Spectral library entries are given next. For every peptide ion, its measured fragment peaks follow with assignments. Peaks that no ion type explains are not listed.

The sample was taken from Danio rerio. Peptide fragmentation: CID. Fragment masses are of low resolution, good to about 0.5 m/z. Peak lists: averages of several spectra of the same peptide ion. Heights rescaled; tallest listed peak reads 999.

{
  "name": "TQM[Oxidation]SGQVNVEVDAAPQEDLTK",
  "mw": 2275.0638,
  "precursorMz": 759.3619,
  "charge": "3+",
  "msms": [[415.8, 341, "y7++"], [545.8, 116, "b10++"], [595.4, 94, "b11++"], [649.4, 114, "b6+ or y12-H2O++"], [652.8, 144, "b12++"], [658.6, 89, "y12++"], [679.4, 114, "b13-H2O++"], [688.4, 859, "b13++"], [708.0, 93, "y13++"], [714.8, 175, "b14-H2O++"], [724.0, 790, "b14++"], [733.4, 94, "y6+"], [748.2, 155, "b7+"], [753.4, 136, "prec-H2O+++"], [830.4, 999, "y7+"], [831.6, 413, "y7+ M+1"], [901.4, 507, "y8+"], [902.6, 218, "y8+ M+1"], [961.4, 99, "b9+"], [972.6, 108, "y9+"], [1065.6, 102, "b20++"], [1087.6, 97, "y10+"], [1090.6, 90, "b10+"], [1375.6, 83, "b13+"]]
}
Assignment confidence: almost certain

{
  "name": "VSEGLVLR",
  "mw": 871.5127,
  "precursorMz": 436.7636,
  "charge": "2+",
  "msms": [[169.0, 100, "b2-H2O+"], [175.0, 150, "y1+"], [187.0, 335, "b2+"], [288.2, 310, "y2+ or a3+"], [298.2, 212, "b3-H2O+"], [355.2, 79, "b4-H2O+"], [373.2, 76, "b4+"], [387.4, 612, "y3+"], [388.4, 164, "y3+ M+1"], [427.8, 683, "prec-H2O++"], [486.4, 158, "b5+"], [500.6, 152, "y4+"], [557.4, 741, "y5+"], [558.4, 193, "y5+ M+1"], [585.4, 130, "b6+"], [686.4, 999, "y6+"], [687.4, 361, "y6+ M+1"], [698.4, 90, "b7+"], [773.6, 304, "y7+"], [774.6, 119, "y7+ M+1"]]
}
Assignment confidence: almost certain